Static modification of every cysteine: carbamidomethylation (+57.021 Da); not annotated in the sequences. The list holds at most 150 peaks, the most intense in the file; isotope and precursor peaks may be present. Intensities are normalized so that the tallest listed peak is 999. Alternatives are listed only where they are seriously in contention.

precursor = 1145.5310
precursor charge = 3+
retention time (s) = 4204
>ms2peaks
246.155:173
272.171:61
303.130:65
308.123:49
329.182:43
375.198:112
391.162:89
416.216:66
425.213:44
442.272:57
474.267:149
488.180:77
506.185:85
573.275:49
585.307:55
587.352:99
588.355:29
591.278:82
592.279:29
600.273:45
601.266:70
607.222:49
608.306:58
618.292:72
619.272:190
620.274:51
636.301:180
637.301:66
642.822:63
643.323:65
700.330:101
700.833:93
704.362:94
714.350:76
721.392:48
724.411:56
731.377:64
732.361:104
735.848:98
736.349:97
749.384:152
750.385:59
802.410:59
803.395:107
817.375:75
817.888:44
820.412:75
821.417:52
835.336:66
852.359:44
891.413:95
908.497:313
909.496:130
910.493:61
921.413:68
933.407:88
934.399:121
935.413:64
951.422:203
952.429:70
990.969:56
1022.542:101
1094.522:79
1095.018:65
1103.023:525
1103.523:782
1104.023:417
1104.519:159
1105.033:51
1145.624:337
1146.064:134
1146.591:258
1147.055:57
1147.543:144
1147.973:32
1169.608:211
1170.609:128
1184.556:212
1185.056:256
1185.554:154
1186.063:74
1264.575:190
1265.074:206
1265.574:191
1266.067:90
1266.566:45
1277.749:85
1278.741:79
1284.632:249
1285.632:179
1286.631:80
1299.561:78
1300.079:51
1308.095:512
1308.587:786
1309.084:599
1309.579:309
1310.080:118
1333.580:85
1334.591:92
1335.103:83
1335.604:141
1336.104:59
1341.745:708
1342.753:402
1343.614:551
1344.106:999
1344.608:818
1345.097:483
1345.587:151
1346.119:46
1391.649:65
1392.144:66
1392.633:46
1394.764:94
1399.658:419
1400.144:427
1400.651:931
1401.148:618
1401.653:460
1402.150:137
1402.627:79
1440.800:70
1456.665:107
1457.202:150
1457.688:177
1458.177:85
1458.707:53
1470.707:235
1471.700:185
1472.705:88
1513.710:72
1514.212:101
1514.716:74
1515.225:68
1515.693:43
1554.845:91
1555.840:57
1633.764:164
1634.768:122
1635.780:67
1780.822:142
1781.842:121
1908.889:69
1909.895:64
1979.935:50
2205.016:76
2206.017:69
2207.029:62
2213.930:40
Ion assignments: 246.155 y2; 303.130 int STN; 308.123 b3; 329.182 int TNL; 375.198 y3; 391.162 b4-H2O; 416.216 int STNL; 425.213 int PQAQ; 474.267 y4; 506.185 b5-NH3; 585.307 y10++; 587.352 y5; 588.355 y5 iso1; 608.306 a6; 618.292 b6-H2O; 619.272 b6-NH3; 620.274 b6-NH3 iso1; 636.301 b6; 637.301 b6 iso1; 642.822 y11++; 643.323 y11++ iso1; 700.330 y12++; 700.833 y12++ iso1; 721.392 a7; 724.411 y6; 731.377 b7-H2O; 732.361 b7-NH3; 735.848 y13++; 736.349 y13++ iso1; 749.384 b7; 750.385 b7 iso1; 802.410 b8-H2O; 803.395 b8-NH3; 817.375 y14++; 820.412 b8; 821.417 b8 iso1; 908.497 y8; 909.496 y8 iso1; 910.493 y8 iso2; 1022.542 y9; 1094.522 y19-NH3++; 1095.018 y19-NH3++ iso1; 1103.023 y19++; 1103.523 y19++ iso1; 1104.023 y19++ iso2; 1104.519 y19++ iso3; 1169.608 y10; 1170.609 y10 iso1; 1184.556 y20++; 1185.056 y20++ iso1; 1185.554 y20++ iso2; 1186.063 y20++ iso3; 1264.575 y21++; 1265.074 y21++ iso1; 1265.574 y21++ iso2; 1266.067 y21++ iso3; 1284.632 y11; 1285.632 y11 iso1; 1286.631 y11 iso2; 1299.561 y22-NH3++; 1308.095 y22++; 1308.587 y22++ iso1; 1309.084 y22++ iso2; 1309.579 y22++ iso3; 1334.591 y23-H2O++; 1335.103 y23-H2O++ iso1; 1335.604 y23-H2O++ iso2; 1336.104 y23-H2O++ iso3; 1343.614 y23++; 1344.106 y23++ iso1; 1344.608 y23++ iso2; 1391.649 y24-NH3++; 1392.144 y24-NH3++ iso1; 1399.658 y12; 1456.665 y25++; 1470.707 y13; 1471.700 y13 iso1; 1472.705 y13 iso2; 1513.710 y26++; 1514.212 y26++ iso1; 1514.716 y26++ iso2; 1515.225 y26++ iso3; 1633.764 y14; 1634.768 y14 iso1; 1635.780 y14 iso2; 1780.822 y15; 1908.889 y16; 1909.895 y16 iso1; 1979.935 y17; 2205.016 y19; 2206.017 y19 iso1; 2207.029 y19 iso2
First choice: GYSTNLLASCYPQAQFYAN(deam)DFNPSHIVEAR [secure, 99%]
PTMs: deamidation on N19
Formula: C153H220N40O49S
Theoretical neutral mass: 3433.5674 Da
Matched intensity: 64%
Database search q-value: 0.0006
Measured neutral mass: 3433.571 Da

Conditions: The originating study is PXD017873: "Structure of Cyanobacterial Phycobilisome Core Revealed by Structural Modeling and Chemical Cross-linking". The sample material stems from Synechocystis sp. PCC 6803 substr. GT-S. Conditions of this sample: treatment: BS3 chemical cross-linking. Proteolytic enzyme: trypsin. Instrument for these spectra: Q Exactive HF.